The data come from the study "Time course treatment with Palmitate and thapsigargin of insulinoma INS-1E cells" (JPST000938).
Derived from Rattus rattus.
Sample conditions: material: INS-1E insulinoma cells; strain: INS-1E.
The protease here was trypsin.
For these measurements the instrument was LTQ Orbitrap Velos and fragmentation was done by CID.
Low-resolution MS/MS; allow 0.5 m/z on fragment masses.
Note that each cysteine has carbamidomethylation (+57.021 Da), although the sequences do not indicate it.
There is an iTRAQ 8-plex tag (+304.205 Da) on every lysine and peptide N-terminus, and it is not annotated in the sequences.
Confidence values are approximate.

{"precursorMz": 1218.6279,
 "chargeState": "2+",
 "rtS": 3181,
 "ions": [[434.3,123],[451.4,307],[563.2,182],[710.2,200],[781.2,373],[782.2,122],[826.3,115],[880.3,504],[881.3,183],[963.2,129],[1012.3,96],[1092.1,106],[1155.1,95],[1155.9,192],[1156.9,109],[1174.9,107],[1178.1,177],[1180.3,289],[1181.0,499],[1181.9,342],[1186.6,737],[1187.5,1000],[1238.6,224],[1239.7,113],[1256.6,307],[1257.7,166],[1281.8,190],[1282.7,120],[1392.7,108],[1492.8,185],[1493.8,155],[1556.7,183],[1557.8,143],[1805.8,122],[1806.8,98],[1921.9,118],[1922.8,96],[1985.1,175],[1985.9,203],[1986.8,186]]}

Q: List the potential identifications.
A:
  EEFAVM[+15.9949]QTPAGELFDK (99%)

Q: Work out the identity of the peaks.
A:
  434.3 b1+
  451.4 y1+
  563.2 b2+
  710.2 b3+
  781.2 b4+
  782.2 b4+ M+1
  826.3 y4+
  880.3 b5+
  881.3 b5+ M+1
  1012.3 y6+
  1181.0 y8+
  1181.9 y8+ M+1
  1238.6 b8-H2O+
  1239.7 b8-H2O+ M+1
  1256.6 b8+
  1257.7 b8+ M+1
  1281.8 y9+
  1282.7 y9+ M+1
  1392.7 y10-NH3+
  1556.7 y11+
  1557.8 y11+ M+1